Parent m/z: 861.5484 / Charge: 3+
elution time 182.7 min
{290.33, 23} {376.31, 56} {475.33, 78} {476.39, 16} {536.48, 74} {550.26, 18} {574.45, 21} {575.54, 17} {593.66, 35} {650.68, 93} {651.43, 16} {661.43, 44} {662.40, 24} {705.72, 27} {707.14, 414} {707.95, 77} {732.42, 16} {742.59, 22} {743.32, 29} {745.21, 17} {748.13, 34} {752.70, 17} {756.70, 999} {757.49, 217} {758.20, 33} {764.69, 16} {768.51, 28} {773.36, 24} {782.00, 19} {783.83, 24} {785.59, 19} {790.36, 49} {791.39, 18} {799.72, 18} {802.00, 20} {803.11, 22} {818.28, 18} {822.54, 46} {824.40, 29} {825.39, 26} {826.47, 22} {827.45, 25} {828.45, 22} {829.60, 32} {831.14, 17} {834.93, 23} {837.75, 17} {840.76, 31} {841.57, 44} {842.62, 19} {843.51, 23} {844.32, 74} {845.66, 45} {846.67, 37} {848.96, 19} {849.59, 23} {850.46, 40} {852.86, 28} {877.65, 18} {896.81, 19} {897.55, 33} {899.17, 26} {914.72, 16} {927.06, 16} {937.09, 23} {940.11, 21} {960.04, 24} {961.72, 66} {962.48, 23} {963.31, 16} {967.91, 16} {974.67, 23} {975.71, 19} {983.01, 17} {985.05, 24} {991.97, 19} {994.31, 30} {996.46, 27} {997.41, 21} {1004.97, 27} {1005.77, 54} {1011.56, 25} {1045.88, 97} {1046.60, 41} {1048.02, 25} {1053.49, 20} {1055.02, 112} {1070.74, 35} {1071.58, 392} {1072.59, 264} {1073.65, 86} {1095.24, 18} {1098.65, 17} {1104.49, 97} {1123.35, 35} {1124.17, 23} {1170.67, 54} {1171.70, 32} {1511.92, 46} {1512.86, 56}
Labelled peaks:
756.70  b10^2+
707.14  b9^2+
1071.58  y8
1055.02  b16^2+
1045.88  b16-H2O^2+
1104.49  b17^2+
650.68  b8^2+
475.33  y2
961.72  b14^2+
376.31  y1
1170.67  y9
790.36  y5
1511.92  b10
661.43  y4
1171.70  y9 13C
662.40  y4 13C
974.67  y7
843.51  y6-H2O
574.45  y3
791.39  y5 13C
476.39  y2 13C
Rank 1: (tmt)-K(tmt)PFGAILNLVPLAESVVK(tmt) (confidence 99%)
Formula: C114[13C]12H211N24[15N]3O29; Bonds covered: 9 of 17; Protein match: Thymidine kinase, cytosolic (TK1, P04183); Measured neutral mass: 2581.623 Da; Order not shown by the fragments: K1-N8, L12-A13

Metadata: Sample from Homo sapiens. The protease used was trypsin. Fragmentation method: CID. Fragments were measured at unit resolution, so match them within 0.5 m/z.